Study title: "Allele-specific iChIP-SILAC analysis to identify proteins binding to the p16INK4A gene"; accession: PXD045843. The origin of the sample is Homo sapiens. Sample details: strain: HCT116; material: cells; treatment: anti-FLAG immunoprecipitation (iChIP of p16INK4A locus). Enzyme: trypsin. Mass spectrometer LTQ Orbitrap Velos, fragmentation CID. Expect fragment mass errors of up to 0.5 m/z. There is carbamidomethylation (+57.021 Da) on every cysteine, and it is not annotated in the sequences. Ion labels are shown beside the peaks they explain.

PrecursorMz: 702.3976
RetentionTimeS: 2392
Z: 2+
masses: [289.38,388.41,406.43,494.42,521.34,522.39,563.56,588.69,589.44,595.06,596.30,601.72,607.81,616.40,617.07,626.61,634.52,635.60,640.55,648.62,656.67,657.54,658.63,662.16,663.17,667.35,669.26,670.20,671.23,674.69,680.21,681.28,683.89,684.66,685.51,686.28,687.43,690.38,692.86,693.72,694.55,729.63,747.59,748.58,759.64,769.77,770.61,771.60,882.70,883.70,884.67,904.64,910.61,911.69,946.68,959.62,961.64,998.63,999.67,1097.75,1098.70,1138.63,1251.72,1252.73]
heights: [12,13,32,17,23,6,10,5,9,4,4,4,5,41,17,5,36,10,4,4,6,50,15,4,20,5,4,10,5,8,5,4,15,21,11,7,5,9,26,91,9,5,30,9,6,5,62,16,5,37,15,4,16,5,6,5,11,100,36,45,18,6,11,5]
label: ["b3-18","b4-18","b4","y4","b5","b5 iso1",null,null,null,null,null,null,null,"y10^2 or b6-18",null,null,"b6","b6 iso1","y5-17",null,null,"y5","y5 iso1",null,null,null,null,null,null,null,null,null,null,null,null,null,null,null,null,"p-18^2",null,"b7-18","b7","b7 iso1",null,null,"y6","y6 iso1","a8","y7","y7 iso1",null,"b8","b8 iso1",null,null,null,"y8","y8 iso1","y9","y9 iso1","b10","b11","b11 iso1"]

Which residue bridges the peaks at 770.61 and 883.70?
Delta = 113.09; match: leucine or isoleucine (L/I) (residue mass 113.08).

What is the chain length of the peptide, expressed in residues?
Peptide length = 12 residues.

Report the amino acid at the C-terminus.
Lysine (K).

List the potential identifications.
GDK[Label:13C(6)]VDILYNNIK[Label:13C(6)]
Confidence: 0.99
Next best: none close

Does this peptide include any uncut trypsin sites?
Zero missed sites.